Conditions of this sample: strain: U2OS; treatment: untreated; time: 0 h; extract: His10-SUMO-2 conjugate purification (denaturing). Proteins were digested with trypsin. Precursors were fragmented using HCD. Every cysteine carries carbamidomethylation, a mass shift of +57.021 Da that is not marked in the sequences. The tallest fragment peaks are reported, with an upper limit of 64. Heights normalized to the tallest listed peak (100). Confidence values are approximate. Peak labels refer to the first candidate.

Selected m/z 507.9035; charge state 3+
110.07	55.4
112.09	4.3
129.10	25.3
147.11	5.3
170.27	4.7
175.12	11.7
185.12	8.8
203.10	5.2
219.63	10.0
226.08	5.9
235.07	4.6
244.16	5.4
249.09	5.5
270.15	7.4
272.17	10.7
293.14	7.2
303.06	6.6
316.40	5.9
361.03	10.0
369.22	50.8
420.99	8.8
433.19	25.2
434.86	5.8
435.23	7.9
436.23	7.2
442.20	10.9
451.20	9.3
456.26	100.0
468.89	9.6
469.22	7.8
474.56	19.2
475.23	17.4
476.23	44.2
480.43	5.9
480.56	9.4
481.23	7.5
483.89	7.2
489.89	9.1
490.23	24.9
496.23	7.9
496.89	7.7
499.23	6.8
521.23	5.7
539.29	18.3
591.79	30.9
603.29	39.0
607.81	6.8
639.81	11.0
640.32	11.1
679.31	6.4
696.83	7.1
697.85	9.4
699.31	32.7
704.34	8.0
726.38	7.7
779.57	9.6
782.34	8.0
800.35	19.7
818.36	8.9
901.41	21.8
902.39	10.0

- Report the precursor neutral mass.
  Subtract 1.00728 from the m/z and multiply the result by 3: 1520.689 Da.

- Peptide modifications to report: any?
  Yes, the peptide carries oxidation on M9.

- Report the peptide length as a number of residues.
  Length: 13 residues.

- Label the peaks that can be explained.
  * 175.12 = y1+ +R
* 272.17 = y2+ +P
* 369.22 = y3+ +P
* 185.12 = y3++
* 456.26 = y4+ +S
* 603.29 = y5+ +M(+15.99)
* 704.34 = y6+ +T
* 639.81 = y11++
* 696.83 = y12++ +N
* 818.36 = b7+
* 219.63 = y4-H2O++
* 539.29 = y5-CH4SO+
* 293.14 = y5-H2O++
* 607.81 = y11-CH4SO++
* 226.08 = b2-H2O+
* 469.22 = b4-H2O+
* 699.31 = b6-H2O+
* 800.35 = b7-H2O+
* 901.41 = b8-H2O+
* 902.39 = b8-NH3+
* 451.20 = b8-H2O++
* 203.10 = internal-TT
* 235.07 = internal-M(+15.99)S
* 433.19 = internal-TETT
* 112.09 = R-NH3 immonium

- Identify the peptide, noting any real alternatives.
    ENSRTETTM(+15.99)SPPR (prob. 0.99)

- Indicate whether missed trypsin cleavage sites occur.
  1, on the C-terminal side of R4.

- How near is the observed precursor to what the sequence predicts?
  Theoretical m/z 507.9036; mass error -0.2 ppm.